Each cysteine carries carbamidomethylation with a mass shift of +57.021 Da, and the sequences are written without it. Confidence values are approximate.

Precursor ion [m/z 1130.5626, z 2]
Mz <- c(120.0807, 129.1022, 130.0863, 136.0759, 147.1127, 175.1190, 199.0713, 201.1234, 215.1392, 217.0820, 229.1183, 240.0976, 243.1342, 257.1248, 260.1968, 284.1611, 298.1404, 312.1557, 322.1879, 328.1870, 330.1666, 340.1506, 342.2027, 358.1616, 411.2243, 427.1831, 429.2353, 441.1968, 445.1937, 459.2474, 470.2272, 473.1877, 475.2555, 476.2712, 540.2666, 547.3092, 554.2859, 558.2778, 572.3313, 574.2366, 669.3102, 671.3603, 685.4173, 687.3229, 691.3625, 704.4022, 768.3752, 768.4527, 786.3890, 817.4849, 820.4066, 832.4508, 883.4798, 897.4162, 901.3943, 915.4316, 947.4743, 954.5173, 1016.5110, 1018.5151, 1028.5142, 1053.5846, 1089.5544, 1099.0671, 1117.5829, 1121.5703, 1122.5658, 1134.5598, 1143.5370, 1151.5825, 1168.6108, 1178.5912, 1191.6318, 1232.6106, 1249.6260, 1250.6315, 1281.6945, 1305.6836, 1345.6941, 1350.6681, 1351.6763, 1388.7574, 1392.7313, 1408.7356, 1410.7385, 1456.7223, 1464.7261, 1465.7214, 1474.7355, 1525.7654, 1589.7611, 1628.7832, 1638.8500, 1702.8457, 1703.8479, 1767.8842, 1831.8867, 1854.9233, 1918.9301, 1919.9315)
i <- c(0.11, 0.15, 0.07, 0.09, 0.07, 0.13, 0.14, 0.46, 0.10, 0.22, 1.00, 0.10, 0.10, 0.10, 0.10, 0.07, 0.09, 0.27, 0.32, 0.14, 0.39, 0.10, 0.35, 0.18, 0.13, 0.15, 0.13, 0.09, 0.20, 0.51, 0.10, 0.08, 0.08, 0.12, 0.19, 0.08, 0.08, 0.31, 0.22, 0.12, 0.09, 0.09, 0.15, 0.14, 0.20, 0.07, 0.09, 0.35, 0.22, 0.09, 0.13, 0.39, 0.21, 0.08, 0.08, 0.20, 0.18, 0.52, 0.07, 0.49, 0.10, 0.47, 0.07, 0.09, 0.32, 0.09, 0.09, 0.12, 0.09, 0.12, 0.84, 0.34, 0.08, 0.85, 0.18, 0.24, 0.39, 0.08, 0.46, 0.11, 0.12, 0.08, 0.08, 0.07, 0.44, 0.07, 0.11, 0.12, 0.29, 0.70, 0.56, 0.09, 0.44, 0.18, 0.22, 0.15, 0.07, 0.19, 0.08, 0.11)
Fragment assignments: 175.1190 y1, 322.1879 y2, 459.2474 y3, 572.3313 y4, 685.4173 y5, 832.4508 y6, 947.4743 y7, 1018.5151 y8, 1117.5829 y9, 1232.6106 y10, 1345.6941 y11, 1474.7355 y12, 1589.7611 y13, 1702.8457 y14, 1831.8867 y15, 1918.9301 y16, 1016.5110 y17 2+, 229.1183 b2, 342.2027 b3, 429.2353 b4, 558.2778 b5, 671.3603 b6, 786.3890 b7, 915.4316 b8, 1028.5142 b9, 1143.5370 b10, 768.4527 y6-CH4SO, 883.4798 y7-CH4SO, 954.5173 y8-CH4SO, 1053.5846 y9-CH4SO, 1168.6108 y10-CH4SO, 1281.6945 y11-CH4SO, 1410.7385 y12-CH4SO, 1456.7223 y12-H2O, 1525.7654 y13-CH4SO, 1638.8500 y14-CH4SO, 1767.8842 y15-CH4SO, 1854.9233 y16-CH4SO, 411.2243 b4-H2O, 540.2666 b5-H2O, 768.3752 b7-H2O, 897.4162 b8-H2O, 201.1234 a2, 199.0713 internal-SE-H2O, 215.1392 internal-EL-CO, 217.0820 internal-SE, 243.1342 internal-EL, 312.1557 internal-ELS-H2O, 328.1870 internal-IDV, 330.1666 internal-ELS, 340.1506 internal-ELD-H2O, 358.1616 internal-ELD, 445.1937 internal-SELD, 473.1877 internal-DEID, 120.0807 imm. F, 1703.8479 y14 iso1, 1919.9315 y16 iso1
Candidates:
- VELSELDEIDVADM(+15.99)LLHFR (99%)
Precursor error: +0.6 ppm | Cleavages seen: 17 of 18 | Residues the ladder does not order: V1-E2

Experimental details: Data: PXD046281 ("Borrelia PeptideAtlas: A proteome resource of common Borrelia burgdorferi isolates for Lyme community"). Sample species: Borreliella burgdorferi. Conditions of this sample: run type: fraction series; strain: B31-5A4; extract: total proteome, high pH reversed-phase fractionation; fraction: fraction 4.